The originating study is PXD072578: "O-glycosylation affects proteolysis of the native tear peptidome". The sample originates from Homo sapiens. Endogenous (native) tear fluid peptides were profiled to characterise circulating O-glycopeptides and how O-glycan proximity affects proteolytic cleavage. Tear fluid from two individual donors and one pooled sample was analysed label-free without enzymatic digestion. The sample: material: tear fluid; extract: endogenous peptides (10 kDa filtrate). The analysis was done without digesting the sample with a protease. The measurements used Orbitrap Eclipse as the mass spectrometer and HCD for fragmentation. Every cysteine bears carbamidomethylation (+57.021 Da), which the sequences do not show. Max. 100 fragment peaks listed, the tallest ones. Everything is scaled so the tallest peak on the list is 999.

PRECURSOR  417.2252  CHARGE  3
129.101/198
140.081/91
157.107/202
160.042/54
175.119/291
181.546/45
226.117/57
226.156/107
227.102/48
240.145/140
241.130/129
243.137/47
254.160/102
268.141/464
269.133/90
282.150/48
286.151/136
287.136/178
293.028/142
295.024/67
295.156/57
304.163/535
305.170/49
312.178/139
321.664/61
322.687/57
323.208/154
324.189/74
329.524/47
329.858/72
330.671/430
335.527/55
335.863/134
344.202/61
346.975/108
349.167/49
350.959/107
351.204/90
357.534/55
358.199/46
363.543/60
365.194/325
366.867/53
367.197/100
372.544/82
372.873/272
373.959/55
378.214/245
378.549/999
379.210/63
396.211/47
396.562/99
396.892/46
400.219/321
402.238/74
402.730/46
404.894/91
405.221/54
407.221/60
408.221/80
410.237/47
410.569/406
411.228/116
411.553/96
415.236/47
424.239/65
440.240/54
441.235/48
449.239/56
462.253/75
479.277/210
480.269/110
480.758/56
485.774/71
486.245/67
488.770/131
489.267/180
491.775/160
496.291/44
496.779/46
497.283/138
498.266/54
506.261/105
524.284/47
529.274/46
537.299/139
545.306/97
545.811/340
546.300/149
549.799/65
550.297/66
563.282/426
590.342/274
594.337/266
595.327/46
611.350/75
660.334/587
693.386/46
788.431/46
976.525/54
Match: (-17.03)-QRPPKPGGHHR
ID confidence: 99%
Calculated mass: 1248.6588 Da
Bond coverage: 9 of 10
From protein: Proline-rich protein 4 (PRR4, Q16378)
Position in protein: 71-81
Organism: Homo sapiens
Measured neutral mass: 1248.654 Da
Order not fixed by the main ion series: Q1-R2
Peak assignments: 157.11 y1-H2O, 175.12 y1, 240.15 a2, 268.14 b2, 295.16 y2-NH3, 312.18 y2, 323.21 internal-PPK, 330.67 y6++, 344.20 b6++, 365.19 b3, 411.23 precursor-H2O+++, 411.55 precursor-NH3+++, 449.24 y3, 462.25 b4, 491.78 y9++, 506.26 y4, 529.27 b10-H2O++, 563.28 y5, 590.34 b5, 660.33 y6, 788.43 y7